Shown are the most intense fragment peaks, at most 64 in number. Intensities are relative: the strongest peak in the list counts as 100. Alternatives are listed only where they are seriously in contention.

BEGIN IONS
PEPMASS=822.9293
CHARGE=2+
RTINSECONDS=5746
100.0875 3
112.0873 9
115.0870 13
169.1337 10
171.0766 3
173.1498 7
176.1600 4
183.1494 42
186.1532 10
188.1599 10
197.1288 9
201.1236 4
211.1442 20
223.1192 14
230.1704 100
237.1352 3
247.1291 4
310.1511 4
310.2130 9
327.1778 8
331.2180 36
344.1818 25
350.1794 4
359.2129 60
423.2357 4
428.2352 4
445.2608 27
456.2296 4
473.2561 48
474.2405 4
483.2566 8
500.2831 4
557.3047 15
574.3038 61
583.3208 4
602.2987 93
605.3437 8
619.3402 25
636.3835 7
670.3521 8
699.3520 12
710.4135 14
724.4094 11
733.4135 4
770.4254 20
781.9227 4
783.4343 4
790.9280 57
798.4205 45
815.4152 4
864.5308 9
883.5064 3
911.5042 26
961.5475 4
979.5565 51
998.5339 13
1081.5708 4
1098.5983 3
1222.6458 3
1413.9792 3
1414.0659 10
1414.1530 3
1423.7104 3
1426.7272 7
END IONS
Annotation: 112.0873 -> imm R-NH3, 169.1337 -> int. PV-CO, 183.1494 -> int. PL-CO, 197.1288 -> int. PV, 201.1236 -> int. LS, 211.1442 -> int. PL, 230.1704 -> tag ion, 247.1291 -> y2, 310.2130 -> int. PVL, 331.2180 -> a1, 344.1818 -> y3, 359.2129 -> b1, 445.2608 -> a2, 456.2296 -> b2-NH3, 473.2561 -> b2, 483.2566 -> y4-NH3, 500.2831 -> y4, 574.3038 -> a3, 583.3208 -> y5-CH4SO, 602.2987 -> b3, 670.3521 -> y6-CH4SO, 699.3520 -> b4, 770.4254 -> a5, 783.4343 -> y7-CH4SO, 790.9280 -> precursor-CH4SO^2+, 798.4205 -> b5, 883.5064 -> a6, 911.5042 -> b6, 979.5565 -> y9-CH4SO, 998.5339 -> b7, 1081.5708 -> b8-CH4SO, 1222.6458 -> y11-CH4SO
Hits:
1) [TMT6plex]-ENEPVLSM[Oxidation]RPLD (very high)
Mods: a TMT 6/10/11-plex tag on the N-terminus and oxidation on M8
Chemical formula: C67[13C]4H118N17[15N]O24S
Monoisotopic mass: 1643.8392 Da
Precursor mass error: +3.0 ppm
Explained intensity: 78%
Precursor neutral mass: 1643.844 Da

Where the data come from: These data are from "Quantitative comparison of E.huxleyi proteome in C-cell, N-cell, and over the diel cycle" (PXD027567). organism=Emiliania huxleyi. Digestion of the proteins employed trypsin. Peptides were fragmented with HCD and the spectra were recorded on Q Exactive HF.